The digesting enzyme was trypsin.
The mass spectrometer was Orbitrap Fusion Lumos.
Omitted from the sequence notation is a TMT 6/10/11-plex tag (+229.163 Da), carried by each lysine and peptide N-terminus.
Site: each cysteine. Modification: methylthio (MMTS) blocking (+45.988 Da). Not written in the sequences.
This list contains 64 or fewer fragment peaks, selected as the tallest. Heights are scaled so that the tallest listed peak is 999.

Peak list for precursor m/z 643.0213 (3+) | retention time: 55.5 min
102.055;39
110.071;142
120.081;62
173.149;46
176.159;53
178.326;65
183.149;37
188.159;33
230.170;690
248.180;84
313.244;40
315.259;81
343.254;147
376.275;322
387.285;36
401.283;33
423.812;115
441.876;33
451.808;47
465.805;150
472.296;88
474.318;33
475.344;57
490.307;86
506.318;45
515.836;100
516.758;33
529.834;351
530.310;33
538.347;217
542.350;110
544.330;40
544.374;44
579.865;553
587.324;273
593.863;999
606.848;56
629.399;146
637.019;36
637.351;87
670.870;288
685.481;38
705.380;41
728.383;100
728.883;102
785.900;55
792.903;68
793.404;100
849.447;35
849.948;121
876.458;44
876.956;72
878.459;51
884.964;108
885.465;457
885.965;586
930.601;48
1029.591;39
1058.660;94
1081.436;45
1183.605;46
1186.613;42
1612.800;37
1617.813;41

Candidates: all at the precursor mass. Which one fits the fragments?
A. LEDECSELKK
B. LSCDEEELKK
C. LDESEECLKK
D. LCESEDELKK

A, that is, LEDECSELKK. Matching b and y ions: 9 for A, 5 for B, 7 for C and 5 for D.

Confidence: 0.98
Ions assigned:
376.275 y1+
423.812 y3++
670.870 y7++
728.383 y8++
792.903 y9++
343.254 b1+
472.296 b2+
587.324 b3+
1081.436 b7+
315.259 a1+
637.019 prec-H2O+++
637.351 prec-NH3+++
102.055 imm(E)
230.170 intact tag
728.883 y8++ M+1
793.404 y9++ M+1